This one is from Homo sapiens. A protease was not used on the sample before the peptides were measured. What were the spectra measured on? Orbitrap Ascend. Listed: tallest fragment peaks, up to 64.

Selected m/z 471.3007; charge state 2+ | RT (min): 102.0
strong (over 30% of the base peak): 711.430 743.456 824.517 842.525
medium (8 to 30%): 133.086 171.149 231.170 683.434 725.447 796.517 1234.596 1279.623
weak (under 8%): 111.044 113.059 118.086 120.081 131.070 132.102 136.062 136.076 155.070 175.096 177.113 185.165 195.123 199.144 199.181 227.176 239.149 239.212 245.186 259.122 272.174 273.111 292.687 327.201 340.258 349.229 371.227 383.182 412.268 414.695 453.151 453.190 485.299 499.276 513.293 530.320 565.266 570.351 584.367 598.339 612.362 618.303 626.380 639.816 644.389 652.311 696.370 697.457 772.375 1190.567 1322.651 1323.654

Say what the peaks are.
118.086 y1+
231.170 y2+
743.456 y6+
842.525 y7+
199.144 b2+
412.268 b4+
598.339 b5+
711.430 b6+
824.517 b7+
171.149 a2+
570.351 a5+
683.434 a6+
796.517 a7+
199.181 LL-CO internal
227.176 LL internal
499.276 VGRW internal
513.293 GRWL internal

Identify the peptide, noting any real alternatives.
VVGRWLLV
Match confidence: 0.99

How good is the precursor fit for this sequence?
Taking 471.3002 as the calculated m/z, the error equals +1.1 ppm.

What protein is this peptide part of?
Heme A synthase COX15 (COX15, Q7KZN9), residues 68 to 75.